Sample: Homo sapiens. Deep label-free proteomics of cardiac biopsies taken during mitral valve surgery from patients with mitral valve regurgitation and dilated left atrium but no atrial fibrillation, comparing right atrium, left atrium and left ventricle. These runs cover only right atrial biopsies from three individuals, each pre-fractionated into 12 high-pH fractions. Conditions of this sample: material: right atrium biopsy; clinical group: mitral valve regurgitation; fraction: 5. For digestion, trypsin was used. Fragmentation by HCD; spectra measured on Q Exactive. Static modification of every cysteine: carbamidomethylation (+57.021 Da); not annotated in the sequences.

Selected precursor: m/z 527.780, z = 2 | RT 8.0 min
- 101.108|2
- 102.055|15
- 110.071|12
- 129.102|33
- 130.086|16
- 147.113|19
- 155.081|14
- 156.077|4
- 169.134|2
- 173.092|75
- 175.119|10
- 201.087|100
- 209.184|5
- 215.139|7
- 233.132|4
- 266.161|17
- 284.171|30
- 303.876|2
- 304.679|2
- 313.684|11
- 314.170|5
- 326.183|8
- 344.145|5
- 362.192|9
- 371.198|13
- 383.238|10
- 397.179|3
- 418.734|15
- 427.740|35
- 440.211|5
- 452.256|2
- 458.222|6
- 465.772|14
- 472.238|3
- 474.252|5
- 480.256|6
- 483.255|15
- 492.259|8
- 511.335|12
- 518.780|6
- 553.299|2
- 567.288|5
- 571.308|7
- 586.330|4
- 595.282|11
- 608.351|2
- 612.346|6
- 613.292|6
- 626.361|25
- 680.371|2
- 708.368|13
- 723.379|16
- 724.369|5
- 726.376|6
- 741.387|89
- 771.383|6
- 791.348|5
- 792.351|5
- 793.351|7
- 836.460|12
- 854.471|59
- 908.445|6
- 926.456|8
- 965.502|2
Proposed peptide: EALAEKEHK (possible, 50%); else AELAEKEHK (unlikely, 35%)
The order of two neighbouring residues is in doubt.
Matched peaks under the best match:
mz,ion
101.108,imm K
102.055,a1
110.071,imm H
129.102,y1-18
130.086,y1-17
147.113,y1
173.092,a2
201.087,b2
266.161,y2-18
284.171,y2
314.170,b3
362.192,y6-18(2+)
371.198,y6(2+)
418.734,y7-18(2+)
427.740,y7(2+)
458.222,int. AEKE
723.379,y6-18
741.387,y6
771.383,b7
836.460,y7-18
854.471,y7
908.445,b8